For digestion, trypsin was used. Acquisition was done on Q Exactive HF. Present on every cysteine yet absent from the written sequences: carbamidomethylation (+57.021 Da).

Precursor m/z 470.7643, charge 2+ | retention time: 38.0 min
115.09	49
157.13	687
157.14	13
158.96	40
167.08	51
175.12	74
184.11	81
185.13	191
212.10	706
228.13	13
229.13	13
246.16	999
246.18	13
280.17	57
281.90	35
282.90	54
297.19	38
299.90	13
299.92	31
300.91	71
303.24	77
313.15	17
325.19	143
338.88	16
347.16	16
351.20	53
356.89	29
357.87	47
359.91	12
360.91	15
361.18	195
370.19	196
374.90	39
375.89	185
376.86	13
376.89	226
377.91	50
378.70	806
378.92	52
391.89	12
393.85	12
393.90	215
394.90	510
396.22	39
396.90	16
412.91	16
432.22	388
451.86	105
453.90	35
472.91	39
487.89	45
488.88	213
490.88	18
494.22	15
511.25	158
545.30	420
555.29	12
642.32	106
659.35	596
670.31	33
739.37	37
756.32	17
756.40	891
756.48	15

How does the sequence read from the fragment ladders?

The neutral mass of the precursor (m/z 470.7643, 2+) is 939.514 Da.

The y ladder begins at 19.018 (water plus a proton) and is read from the C-terminus:
y1 175.12: +156.10 = R
y2 246.16: +71.04 = A
y3 361.18: +115.02 = D
y4 432.22: +71.04 = A
y5 545.30: +113.08 = L/I
y6 659.35: +114.05 = N
y7 756.40: +97.05 = P
Step from the last y ion to MH+: 184.12 = a mass that would fit A + L/I

b-ion ladder, read starting at the N-terminus, from a single proton (1.007):
b2 185.13: +184.12 = a mass that would fit A + L/I
b4 396.22: +211.09 = a mass that would fit N + P

So far the sequence reads <gap 184.12>PNLADAR, with masses in place of the unread parts. L is written for L/I.

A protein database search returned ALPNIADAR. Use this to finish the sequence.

The gap of 184.12 is AL, calculated 184.121.
Peptide mass: 939.514 Da (calculated).

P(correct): 99%
Assignments:
- y1, 175.12
- y2, 246.16
- y3, 361.18
- y4, 432.22
- y5, 545.30
- y6, 659.35
- y7, 756.40
- y7++, 378.70
- b2, 185.13
- b4, 396.22
- y2-NH3, 229.13
- y6-NH3, 642.32
- y7-NH3, 739.37
- y7-NH3++, 370.19
- a2, 157.13
- int PN-CO, 184.11
- int PN, 212.10
- int NI, 228.13
- int LPN, 325.19
- int PNIAD, 511.25